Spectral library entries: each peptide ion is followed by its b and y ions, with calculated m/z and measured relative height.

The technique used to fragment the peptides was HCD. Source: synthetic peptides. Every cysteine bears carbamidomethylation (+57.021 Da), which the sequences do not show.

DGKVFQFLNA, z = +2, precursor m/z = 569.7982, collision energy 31
1. 204.0979;63 "y2"
2. 301.1506;12 "b3"
3. 338.1767;23 "b6(2+)"
4. 400.2191;21 "b4"
5. 547.2875;27 "b5"
6. 675.3461;63 "b6"
7. 822.4145;100 "b7"
8. 935.4985;30 "b8"

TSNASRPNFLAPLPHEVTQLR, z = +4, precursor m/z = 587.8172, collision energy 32
1. 175.1190;5 "y1"
2. 189.0870;23 "b2"
3. 288.2030;2 "y2"
4. 303.1299;2 "b3"
5. 374.1670;2 "b4"
6. 397.2278;2 "y10(3+)"
7. 416.2616;2 "y3"
8. 441.7432;17 "y7(2+)"
9. 488.2358;2 "b9(2+)"
10. 490.2696;100 "y8(2+)"
11. 517.3093;7 "y4"
12. 535.2828;3 "b15(3+)"
13. 546.8116;3 "y9(2+)"
14. 595.3380;30 "y10(2+)"
15. 616.3777;16 "y5"
16. 630.0233;2 "y16(3+)"
17. 630.8566;15 "y11(2+)"
18. 659.0339;18 "y17(3+)"
19. 682.7130;21 "y18(3+)"
20. 687.3986;3 "y12(2+)"
21. 720.7273;40 "y19(3+)"
22. 745.4203;28 "y6"
23. 749.7379;14 "y20(3+)"
24. 828.3959;2 "b8"
25. 866.4807;2 "y15(2+)"
26. 882.4792;14 "y7"
27. 975.4643;2 "b9"
28. 979.5320;43 "y8"
29. 1092.6160;4 "y9"
30. 1189.6688;10 "y10"
31. 1260.7059;2 "y11"

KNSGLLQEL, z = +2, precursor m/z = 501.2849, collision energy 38
1. 132.1019;86 "y1"
2. 261.1445;6 "y2"
3. 330.1772;9 "b3"
4. 387.1987;9 "b4"
5. 500.2827;100 "b5"
6. 613.3668;48 "b6"
7. 741.4254;14 "b7"
8. 870.4680;6 "b8"

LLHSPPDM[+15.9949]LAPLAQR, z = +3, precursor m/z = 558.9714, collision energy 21
1. 292.6794;29 "y5(2+)"
2. 328.1979;6 "y6(2+)"
3. 374.2146;3 "y3"
4. 454.2207;31 "b8(2+)"
5. 458.2577;1 "y8(2+)"
6. 487.2987;2 "y4"
7. 510.7628;47 "b9(2+)"
8. 546.2813;51 "b10(2+)"
9. 584.3515;100 "y5"
10. 655.3886;8 "y6"
11. 760.3988;1 "b7"
12. 768.4727;3 "y7"
13. 907.4342;6 "b8"
14. 1020.5182;2 "b9"
15. 1091.5554;4 "b10"

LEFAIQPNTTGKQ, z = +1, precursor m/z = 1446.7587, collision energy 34
1. 147.0764;2 "y1"
2. 243.1339;25 "b2"
3. 275.1714;8 "y2"
4. 332.1928;20 "y3"
5. 390.2024;34 "b3"
6. 433.2405;24 "y4"
7. 461.2395;46 "b4"
8. 534.2882;12 "y5"
9. 574.3235;11 "b5"
10. 648.3311;8 "y6"
11. 702.3821;5 "b6"
12. 745.3839;100 "y7"
13. 873.4424;3 "y8"
14. 986.5266;3 "y9"
15. 1057.5636;2 "y10"
16. 1204.6321;2 "y11"

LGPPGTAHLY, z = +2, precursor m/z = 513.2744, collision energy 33
1. 171.1128;8 "b2"
2. 182.0812;16 "y1"
3. 268.1656;3 "b3"
4. 295.1652;11 "y2"
5. 365.2183;1 "b4"
6. 366.1954;2 "b8(2+)"
7. 379.6952;27 "y7(2+)"
8. 428.2216;100 "y8(2+)"
9. 432.2242;10 "y3"
10. 456.7323;2 "y9(2+)"
11. 503.2613;2 "y4"
12. 604.3090;2 "y5"
13. 661.3304;11 "y6"
14. 731.3835;6 "b8"
15. 758.3832;81 "y7"
16. 855.4359;11 "y8"
17. 912.4574;13 "y9"

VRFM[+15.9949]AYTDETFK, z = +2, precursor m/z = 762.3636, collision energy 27
1. 147.1128;71 "y1"
2. 256.1768;5 "b2"
3. 294.1812;98 "y2"
4. 395.2289;64 "y3"
5. 500.7315;5 "b8(2+)"
6. 524.2715;100 "y4"
7. 565.2527;9 "b9(2+)"
8. 615.7766;12 "b10(2+)"
9. 621.3177;7 "b5"
10. 639.2985;7 "y5"
11. 689.3108;7 "b11(2+)"
12. 740.3461;47 "y6"
13. 784.3810;24 "b6"
14. 885.4287;7 "b7"
15. 903.4094;5 "y7"
16. 974.4465;7 "y8"
17. 1000.4557;93 "b8"
18. 1129.4983;50 "b9"
19. 1230.5459;66 "b10"
20. 1268.5504;14 "y10"
21. 1377.6144;53 "b11"